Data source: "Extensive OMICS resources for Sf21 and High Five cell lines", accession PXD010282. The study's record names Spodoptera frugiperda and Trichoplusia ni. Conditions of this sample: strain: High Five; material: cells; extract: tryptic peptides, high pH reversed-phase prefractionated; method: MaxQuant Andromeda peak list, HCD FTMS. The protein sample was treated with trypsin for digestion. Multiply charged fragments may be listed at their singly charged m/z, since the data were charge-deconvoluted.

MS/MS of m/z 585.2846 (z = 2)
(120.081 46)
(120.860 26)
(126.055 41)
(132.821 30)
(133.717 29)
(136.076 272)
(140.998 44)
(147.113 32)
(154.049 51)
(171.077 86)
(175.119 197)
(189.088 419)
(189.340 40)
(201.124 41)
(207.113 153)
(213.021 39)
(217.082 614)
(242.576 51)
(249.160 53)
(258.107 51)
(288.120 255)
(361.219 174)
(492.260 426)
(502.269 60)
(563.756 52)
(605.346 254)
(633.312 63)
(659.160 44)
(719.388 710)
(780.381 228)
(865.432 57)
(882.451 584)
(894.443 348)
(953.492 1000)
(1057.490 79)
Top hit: SEAYNIMSVR - firm, 99%
Theoretical neutral mass: 1168.5547 Da
Explained intensity: 75%
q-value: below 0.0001
Precursor neutral mass: 1168.555 Da
Residues the ladder does not order: S1-E2, S8-V9
Assignments:
ion	m/z
Imm-Y	136.076
y1	175.119
a2	189.088
b2	217.082
b3	288.120
y3	361.219
y4	492.260
y5	605.346
y6	719.388
y7-NH3	865.432
y7	882.451
y8	953.492